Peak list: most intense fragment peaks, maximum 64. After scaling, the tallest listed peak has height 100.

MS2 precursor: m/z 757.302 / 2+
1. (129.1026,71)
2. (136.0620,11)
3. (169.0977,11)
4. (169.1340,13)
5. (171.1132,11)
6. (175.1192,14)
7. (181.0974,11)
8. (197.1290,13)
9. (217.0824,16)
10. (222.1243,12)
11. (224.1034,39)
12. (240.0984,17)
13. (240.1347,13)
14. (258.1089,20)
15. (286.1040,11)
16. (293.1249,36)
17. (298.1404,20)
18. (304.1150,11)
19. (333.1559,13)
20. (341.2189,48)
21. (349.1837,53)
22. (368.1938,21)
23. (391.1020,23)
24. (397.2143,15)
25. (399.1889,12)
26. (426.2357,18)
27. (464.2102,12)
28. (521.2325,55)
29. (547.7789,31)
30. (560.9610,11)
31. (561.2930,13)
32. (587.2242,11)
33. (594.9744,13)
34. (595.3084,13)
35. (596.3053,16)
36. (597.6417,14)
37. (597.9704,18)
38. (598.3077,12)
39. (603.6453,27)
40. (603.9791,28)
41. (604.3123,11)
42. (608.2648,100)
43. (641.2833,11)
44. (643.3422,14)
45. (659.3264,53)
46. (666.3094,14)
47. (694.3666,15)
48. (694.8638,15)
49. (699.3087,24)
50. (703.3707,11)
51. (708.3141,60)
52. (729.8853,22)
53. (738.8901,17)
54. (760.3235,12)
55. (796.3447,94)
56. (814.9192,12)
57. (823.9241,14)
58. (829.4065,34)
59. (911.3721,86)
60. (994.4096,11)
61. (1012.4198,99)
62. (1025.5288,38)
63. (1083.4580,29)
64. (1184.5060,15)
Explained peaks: y1-H2O at 129.1026, b3-H3PO4 at 224.1034, y3 at 341.2189, b4-H3PO4 at 391.1020, y12-H3PO4 2+ at 547.7789, b6-H3PO4 at 587.2242, y7 at 643.3422, parent-H3PO4 2+ at 708.3141, y9 at 829.4065, y11 at 1025.5288
Peptide: S(ph)PGS(ph)PVGEGTGSPPK
Match confidence: fairly high
Not ruled out: n/a
Chemical formula: C57H94N16O28P2
Theoretical neutral mass: 1512.5899 Da
Backbone bonds with an ion: 4 of 14
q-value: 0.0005
Observed mass: 1512.589 Da
Residues the ladder does not order: S1-S4, P5-V6, G7-E8, G9-S12, P13-K15

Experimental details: Species: Homo sapiens. Conditions of this sample: material: brain tissue, hippocampal formation; clinical group: Alzheimer's disease (Braak stage III-IV); extract: Fe(III)-IMAC phosphopeptide enrichment. The sample was digested using trypsin. Instrument: Q Exactive HF, HCD.